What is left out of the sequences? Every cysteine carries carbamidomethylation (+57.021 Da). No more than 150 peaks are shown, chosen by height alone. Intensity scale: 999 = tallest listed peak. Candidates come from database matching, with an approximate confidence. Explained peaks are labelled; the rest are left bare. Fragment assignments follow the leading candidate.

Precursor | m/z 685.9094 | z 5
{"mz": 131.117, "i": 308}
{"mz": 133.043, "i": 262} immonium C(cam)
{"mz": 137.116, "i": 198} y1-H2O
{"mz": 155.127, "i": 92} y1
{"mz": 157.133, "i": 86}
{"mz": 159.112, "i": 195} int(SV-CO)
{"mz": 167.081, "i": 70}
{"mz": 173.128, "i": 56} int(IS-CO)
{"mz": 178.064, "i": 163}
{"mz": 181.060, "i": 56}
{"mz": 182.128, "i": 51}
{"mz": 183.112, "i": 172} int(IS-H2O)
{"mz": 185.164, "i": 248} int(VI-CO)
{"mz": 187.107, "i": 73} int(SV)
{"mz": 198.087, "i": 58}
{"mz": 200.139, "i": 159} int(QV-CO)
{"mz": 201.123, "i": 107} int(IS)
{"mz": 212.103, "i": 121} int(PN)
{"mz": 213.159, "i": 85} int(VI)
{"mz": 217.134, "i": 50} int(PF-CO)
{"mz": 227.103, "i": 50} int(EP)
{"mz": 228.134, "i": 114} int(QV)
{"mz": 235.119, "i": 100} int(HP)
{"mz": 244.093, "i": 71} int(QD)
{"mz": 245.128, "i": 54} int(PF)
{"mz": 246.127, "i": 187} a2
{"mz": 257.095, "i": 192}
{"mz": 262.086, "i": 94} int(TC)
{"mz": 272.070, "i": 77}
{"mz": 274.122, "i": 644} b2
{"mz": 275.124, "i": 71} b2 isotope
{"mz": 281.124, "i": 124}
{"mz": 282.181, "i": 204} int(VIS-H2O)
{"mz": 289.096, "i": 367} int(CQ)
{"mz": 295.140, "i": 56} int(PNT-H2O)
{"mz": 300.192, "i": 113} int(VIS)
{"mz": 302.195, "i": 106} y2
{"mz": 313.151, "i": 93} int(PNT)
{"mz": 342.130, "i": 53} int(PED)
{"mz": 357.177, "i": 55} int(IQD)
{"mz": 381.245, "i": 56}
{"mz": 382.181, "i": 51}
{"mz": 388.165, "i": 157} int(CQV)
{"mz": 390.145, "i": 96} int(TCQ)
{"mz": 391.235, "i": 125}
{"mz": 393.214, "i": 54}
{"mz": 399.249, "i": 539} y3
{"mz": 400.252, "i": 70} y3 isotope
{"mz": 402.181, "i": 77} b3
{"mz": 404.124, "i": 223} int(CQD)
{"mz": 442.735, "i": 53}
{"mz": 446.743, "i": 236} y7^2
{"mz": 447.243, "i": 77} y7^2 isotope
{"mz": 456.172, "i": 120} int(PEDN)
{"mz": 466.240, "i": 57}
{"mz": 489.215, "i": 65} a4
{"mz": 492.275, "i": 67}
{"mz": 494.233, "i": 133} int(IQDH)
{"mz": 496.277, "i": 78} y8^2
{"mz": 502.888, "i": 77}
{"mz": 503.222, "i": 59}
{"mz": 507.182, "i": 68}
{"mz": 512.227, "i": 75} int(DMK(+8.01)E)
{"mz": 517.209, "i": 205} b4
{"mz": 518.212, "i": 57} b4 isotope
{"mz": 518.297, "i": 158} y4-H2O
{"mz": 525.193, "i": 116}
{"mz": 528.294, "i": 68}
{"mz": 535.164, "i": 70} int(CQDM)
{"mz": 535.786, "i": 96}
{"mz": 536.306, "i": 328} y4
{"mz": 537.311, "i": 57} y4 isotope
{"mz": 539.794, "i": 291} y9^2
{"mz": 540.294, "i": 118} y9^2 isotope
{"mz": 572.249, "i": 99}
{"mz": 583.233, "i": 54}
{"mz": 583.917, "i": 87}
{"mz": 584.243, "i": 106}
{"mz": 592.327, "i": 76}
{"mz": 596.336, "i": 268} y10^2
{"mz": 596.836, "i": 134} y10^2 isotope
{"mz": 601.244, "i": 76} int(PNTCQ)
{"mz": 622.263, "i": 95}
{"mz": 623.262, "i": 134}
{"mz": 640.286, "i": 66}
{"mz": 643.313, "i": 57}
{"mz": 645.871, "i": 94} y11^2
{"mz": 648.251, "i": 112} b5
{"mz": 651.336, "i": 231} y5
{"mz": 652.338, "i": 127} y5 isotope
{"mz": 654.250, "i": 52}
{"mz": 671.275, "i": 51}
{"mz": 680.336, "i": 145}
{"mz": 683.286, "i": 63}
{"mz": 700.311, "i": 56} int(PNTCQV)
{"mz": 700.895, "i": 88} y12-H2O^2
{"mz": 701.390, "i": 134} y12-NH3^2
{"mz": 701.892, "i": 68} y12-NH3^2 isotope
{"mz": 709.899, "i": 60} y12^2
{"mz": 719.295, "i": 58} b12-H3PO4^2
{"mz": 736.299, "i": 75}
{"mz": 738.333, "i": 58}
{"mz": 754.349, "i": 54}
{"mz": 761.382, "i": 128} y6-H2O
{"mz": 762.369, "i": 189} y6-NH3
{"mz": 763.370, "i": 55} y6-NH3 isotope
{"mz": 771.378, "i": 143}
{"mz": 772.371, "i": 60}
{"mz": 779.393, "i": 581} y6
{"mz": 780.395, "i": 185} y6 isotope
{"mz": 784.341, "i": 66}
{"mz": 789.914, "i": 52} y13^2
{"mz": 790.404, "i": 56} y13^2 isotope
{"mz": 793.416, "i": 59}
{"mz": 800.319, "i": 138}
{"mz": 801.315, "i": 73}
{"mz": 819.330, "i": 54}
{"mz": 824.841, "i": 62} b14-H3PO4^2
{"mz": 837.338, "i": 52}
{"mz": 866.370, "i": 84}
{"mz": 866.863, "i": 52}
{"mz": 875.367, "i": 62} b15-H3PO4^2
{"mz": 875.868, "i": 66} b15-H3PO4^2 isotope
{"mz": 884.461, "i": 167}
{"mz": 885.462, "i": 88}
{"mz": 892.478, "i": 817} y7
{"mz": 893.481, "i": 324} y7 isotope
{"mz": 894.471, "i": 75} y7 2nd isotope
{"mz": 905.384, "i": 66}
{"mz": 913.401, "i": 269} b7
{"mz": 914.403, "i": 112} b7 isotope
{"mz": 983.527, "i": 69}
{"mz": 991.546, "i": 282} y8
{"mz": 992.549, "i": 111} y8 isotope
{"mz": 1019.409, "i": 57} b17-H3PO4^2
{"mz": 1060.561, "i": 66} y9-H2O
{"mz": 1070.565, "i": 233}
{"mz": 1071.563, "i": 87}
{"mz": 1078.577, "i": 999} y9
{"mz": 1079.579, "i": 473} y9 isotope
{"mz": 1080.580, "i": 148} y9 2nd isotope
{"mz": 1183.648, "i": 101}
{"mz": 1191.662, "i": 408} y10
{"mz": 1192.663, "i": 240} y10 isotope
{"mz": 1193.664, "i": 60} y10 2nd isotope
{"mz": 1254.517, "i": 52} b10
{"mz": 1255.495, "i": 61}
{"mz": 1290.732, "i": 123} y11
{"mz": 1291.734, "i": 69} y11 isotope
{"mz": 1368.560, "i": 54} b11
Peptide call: ICQDMK(+8.01)EPEDNS(+79.97)PNTCQVISVIQDHPFK(+8.01)
Est. probability: 0.98
Molecular formula: C128[13C]12H222N35[15N]4O52PS3
Mass error: -0.1 ppm
Source protein: Hemogen (HEMGN, Q9BXL5)
Taxon: Homo sapiens
Neutral mass: 3424.511 Da
Residues whose order the peaks leave open: I1-C2, K6-E7, P8-D10, S12-T15

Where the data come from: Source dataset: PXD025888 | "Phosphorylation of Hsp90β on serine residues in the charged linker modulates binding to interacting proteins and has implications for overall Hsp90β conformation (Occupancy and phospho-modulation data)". The sample was prepared from Homo sapiens. Source instrument: Orbitrap Fusion.